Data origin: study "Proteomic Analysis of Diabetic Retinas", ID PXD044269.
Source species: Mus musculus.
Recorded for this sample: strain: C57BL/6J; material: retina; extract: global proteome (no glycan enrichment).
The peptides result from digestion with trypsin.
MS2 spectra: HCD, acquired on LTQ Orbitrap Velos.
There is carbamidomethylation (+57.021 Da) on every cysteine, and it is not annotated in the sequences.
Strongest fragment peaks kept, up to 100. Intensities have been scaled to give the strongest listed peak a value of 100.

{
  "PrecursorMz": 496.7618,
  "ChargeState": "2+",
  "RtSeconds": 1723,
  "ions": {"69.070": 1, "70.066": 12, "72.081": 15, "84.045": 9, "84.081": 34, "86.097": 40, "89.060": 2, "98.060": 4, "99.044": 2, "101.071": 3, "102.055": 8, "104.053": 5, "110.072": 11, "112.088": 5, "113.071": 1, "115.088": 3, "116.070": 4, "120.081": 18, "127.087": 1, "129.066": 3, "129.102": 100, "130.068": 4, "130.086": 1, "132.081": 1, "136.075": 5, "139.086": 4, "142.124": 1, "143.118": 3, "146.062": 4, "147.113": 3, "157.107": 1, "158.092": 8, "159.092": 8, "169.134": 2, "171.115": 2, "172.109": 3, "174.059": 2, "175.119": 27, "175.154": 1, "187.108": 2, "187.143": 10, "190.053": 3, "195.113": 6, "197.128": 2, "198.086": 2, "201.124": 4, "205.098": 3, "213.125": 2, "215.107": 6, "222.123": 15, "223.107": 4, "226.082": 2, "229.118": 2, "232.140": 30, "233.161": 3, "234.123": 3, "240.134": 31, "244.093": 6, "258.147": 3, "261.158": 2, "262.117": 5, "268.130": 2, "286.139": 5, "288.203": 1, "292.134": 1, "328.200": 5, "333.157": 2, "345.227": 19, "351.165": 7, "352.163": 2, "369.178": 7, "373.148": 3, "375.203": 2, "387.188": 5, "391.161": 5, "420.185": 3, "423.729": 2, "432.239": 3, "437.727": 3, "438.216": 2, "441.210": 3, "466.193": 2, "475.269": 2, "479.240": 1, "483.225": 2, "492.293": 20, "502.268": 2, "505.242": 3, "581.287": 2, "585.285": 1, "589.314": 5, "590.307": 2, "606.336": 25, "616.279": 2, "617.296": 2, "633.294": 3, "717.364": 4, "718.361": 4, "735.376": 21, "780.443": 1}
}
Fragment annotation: 175.119 -> y1 +R, 232.140 -> y2 +G, 345.227 -> y3 +I, 492.293 -> y4 +F, 606.336 -> y5 +N, 735.376 -> y6 +E, 432.239 -> y7++ +K, 258.147 -> b2 +EK, 387.188 -> b3 +E, 157.107 -> y1-H2O, 158.092 -> y1-NH3, 328.200 -> y3-NH3, 475.269 -> y4-NH3, 589.314 -> y5-NH3, 717.364 -> y6-H2O, 718.361 -> y6-NH3, 423.729 -> y7-NH3++, 240.134 -> b2-H2O, 369.178 -> b3-H2O, 483.225 -> b4-H2O, 102.055 -> a1, 226.082 -> int EN-H2O, 234.123 -> int NF-CO, 244.093 -> int EN, 261.158 -> int FI, 262.117 -> int NF, 373.148 -> int ENF-H2O, 375.203 -> int NFI, 391.161 -> int ENF, 84.045 -> immonium E-H2O, 84.081 -> immonium K-NH3, 86.097 -> immonium L/I, 112.088 -> immonium R-NH3, 120.081 -> immonium F
First choice: EKENFIGR
Reliability: 99%
Mods: none
Formula: C43H69N13O14
Error: +0.4 ppm
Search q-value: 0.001
Order taken from the database: none